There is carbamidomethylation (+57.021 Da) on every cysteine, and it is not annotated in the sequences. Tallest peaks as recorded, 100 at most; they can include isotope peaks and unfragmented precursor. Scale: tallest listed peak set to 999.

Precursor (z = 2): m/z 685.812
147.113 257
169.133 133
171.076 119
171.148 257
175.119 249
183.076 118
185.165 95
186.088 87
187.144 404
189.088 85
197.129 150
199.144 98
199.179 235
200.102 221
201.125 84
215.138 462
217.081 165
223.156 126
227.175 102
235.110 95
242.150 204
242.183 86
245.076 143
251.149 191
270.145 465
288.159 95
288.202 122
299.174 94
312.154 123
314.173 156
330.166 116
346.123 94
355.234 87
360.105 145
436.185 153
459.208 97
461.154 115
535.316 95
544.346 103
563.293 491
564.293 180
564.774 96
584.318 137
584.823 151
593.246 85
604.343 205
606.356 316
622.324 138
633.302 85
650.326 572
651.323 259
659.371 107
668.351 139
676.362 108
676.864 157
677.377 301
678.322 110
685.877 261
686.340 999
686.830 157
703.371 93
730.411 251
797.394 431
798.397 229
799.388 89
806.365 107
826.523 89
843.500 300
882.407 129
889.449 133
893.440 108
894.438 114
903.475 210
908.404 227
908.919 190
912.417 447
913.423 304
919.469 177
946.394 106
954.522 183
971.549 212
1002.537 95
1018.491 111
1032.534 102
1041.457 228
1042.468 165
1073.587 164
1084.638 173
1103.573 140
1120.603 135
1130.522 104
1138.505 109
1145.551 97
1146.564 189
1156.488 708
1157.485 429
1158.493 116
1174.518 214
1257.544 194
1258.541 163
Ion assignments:
m/z 175.119: y1 +R
m/z 563.293: y5
m/z 650.326: y6 +S
m/z 797.394: y7 +F
m/z 912.417: y8 +D
m/z 1041.457: y9 +E
m/z 1156.488: y10 +D
m/z 1257.544: y11 +T
m/z 215.138: b2 +LT
m/z 330.166: b3 +D
m/z 459.208: b4 +E
m/z 633.302: y6-17
m/z 197.129: b2-18
m/z 312.154: b3-18
m/z 187.144: a2
m/z 346.123: TDE internal
m/z 360.105: DED internal
m/z 461.154: TDED internal
m/z 564.293: y5 iso1
m/z 798.397: y7 iso1
m/z 913.423: y8 iso1
m/z 1042.468: y9 iso1
m/z 1157.485: y10 iso1
m/z 1158.493: y10 iso2
m/z 1258.541: y11 iso1
Candidate sequences: {"LTDEDFSPFGSR": "confident, 99%"}
PTMs: none
Share of listed intensity explained: 35%
Probable co-eluting peptide: STVIQLADGQVLK [z=2] - y1 147.113, b2 189.088, y5 544.346, y6 659.371, y7 730.411, y9 971.549, y10 1084.638

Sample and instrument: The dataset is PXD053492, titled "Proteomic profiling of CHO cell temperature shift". Origin (species): Cricetulus griseus. Protein digestion was performed with trypsin. Precursors were fragmented using HCD; instrument: Orbitrap Eclipse.